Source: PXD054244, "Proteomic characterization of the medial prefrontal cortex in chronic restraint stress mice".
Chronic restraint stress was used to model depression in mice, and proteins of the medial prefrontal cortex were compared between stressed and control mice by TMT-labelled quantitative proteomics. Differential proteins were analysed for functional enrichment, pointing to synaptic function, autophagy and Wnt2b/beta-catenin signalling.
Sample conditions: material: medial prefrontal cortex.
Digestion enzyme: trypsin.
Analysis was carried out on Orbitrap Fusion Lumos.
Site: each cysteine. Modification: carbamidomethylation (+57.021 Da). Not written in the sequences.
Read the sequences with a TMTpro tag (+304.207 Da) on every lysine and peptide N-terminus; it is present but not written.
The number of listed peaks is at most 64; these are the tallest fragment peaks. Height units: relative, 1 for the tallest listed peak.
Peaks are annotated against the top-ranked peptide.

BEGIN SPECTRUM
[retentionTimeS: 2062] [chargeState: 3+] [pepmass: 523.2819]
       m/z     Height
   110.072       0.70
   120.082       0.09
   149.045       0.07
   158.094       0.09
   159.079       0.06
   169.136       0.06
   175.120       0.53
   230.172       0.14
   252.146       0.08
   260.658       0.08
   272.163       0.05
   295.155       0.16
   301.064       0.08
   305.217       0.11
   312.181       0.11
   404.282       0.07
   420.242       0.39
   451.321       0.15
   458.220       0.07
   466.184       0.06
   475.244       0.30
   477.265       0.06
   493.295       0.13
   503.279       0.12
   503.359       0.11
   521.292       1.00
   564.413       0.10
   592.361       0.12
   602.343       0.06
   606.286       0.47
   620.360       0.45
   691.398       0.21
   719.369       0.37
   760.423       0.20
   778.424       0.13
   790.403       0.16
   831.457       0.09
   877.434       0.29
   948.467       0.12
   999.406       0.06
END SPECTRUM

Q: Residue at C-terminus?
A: R (arginine).

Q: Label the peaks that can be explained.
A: 175.12 -> y1, 312.18 -> y2, 475.24 -> y3, 606.29 -> y4, 719.37 -> y5, 790.40 -> y6, 877.43 -> y7, 948.47 -> y8, 420.24 -> b1, 521.29 -> b2, 620.36 -> b3, 691.40 -> b4, 778.42 -> b5, 158.09 -> y1-NH3, 295.16 -> y2-NH3, 458.22 -> y3-NH3, 503.28 -> b2-H2O, 602.34 -> b3-H2O, 760.42 -> b5-H2O, 831.46 -> b6-H2O, 493.30 -> a2, 592.36 -> a3, 159.08 -> int. AS, 272.16 -> int. TVA, 110.07 -> imm H, 305.22 -> intact tag

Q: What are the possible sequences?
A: DTVASALMYHR, firm, 99%

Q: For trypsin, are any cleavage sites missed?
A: It has none.

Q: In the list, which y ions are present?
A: y1, y2, y3, y4, y5, y6, y7 and y8.